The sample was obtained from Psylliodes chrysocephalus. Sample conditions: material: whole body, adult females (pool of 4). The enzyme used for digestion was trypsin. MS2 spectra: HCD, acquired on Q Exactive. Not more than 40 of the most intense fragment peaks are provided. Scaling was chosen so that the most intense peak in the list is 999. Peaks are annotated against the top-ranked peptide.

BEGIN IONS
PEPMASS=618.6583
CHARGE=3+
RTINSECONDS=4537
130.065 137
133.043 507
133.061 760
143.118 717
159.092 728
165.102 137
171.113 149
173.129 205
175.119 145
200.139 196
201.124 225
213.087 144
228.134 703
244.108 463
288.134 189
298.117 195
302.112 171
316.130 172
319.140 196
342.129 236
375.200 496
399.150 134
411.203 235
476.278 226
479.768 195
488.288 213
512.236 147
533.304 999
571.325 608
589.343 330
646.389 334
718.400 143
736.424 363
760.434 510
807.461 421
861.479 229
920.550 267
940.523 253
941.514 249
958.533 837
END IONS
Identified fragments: immonium C(cam) (133.043); a1 (143.118); b1 (171.113); int. TV-CO (173.129); y1 (175.119); a2 (200.139); int. TV (201.124); b2 (228.134); b3 (375.200); y9++ (479.768); b4 (488.288); y5 (533.304); b5-H2O (571.325); y6 (646.389); b6-H2O (718.400); y7 (760.434); y8 (861.479); y9-H2O (940.523); y9-NH3 (941.514); y9 (958.533)
ID: [Carbamidomethyl]-LGFLTFC[Carbamidomethyl]PTNLGTTVR [highly likely]
Modifications: carbamidomethylation on the N-terminus and carbamidomethylation on C7
Elemental formula: C83H132N22O24S
Monoisotopic mass: 1852.9506 Da
Mass error: +1.4 ppm
Explained intensity: 58%
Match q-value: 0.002
Protein: arginine kinase (PSYICH_LOCUS4145, A0A9P0CNS8)
Observed mass: 1852.953 Da